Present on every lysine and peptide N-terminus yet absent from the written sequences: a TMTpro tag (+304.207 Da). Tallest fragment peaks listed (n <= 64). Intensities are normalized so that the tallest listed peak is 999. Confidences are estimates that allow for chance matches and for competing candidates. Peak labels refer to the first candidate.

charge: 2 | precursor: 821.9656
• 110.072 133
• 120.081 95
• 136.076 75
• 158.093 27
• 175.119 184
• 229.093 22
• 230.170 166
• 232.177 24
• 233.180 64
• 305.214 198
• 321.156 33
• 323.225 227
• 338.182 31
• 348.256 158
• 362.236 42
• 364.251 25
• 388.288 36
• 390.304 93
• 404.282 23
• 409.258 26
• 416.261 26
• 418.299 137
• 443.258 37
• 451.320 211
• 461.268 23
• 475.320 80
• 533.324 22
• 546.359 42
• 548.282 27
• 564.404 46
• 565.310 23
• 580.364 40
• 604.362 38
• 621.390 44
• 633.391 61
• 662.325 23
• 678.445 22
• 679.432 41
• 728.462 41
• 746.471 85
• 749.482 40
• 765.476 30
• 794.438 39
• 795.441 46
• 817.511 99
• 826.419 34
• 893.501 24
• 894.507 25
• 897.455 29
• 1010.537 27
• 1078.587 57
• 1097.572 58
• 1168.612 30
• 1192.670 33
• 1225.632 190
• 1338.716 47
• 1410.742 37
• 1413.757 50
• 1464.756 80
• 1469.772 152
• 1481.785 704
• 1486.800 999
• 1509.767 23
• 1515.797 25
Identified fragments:
m/z 120.08: immonium F
m/z 136.08: immonium Y
m/z 158.09: y1-NH3+
m/z 175.12: y1+
m/z 305.21: intact tag
m/z 321.16: y2-NH3+
m/z 338.18: y2+
m/z 390.30: a1+
m/z 418.30: b1+
m/z 475.32: b2+
m/z 546.36: b3+
m/z 548.28: y4-NH3+
m/z 565.31: y4+
m/z 633.39: b4+
m/z 662.33: y5-NH3+
m/z 728.46: b5-H2O+
m/z 746.47: b5+
m/z 817.51: b6+
m/z 826.42: y6+
m/z 897.46: y7+
m/z 1010.54: y8+
m/z 1097.57: y9+
m/z 1168.61: y10+
m/z 1192.67: b9+
m/z 1225.63: y11+
Putative peptide: LGASLAFNNIYR (prob. 0.99)
PTMs: only the fixed ones | Molecular formula: C69[13C]7H120N18[15N]2O20 | Error: +0.2 ppm | Share of listed intensity explained: 31% | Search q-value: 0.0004

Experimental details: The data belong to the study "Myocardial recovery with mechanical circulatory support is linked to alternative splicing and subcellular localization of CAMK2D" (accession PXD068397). The sample analysed here came from Homo sapiens. The digestion used trypsin. Tandem mass spectra were obtained on Q Exactive HF-X. Multiply charged fragments may be listed at their singly charged m/z, since the data were charge-deconvoluted.